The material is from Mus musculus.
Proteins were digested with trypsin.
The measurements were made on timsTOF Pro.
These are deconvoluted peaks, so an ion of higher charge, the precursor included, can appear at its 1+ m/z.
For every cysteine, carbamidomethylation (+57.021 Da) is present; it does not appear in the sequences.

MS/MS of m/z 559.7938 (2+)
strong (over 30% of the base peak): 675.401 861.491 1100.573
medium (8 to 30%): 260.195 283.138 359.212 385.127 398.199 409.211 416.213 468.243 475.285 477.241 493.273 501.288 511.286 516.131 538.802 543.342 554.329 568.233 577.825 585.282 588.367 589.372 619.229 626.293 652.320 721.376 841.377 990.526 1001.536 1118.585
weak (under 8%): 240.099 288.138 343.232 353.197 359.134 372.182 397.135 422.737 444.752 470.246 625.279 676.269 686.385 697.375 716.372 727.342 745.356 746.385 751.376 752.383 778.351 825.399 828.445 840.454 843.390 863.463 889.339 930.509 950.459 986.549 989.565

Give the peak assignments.
y_2 +IK = 260.195, y_4 +TN = 475.285, y_5 +L = 588.367, y_6 +S = 675.401, y_7 +W = 861.491, y_8 +E = 990.526, b_6 = 745.356, y_7-NH3^2+ = 422.737, b_2-H2O = 240.099, b_5-H2O = 626.293, b_6-H2O = 727.342, b_7-H2O = 841.377, prec = 1118.585, int SLTN = 416.213

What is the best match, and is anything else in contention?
{"QEWSLTNIK": 0.99}

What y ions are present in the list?
y2, y4, y5, y6, y7 and y8.

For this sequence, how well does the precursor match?
Referenced to the computed m/z of 559.7957, the error is -3.3 ppm.

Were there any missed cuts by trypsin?
None present.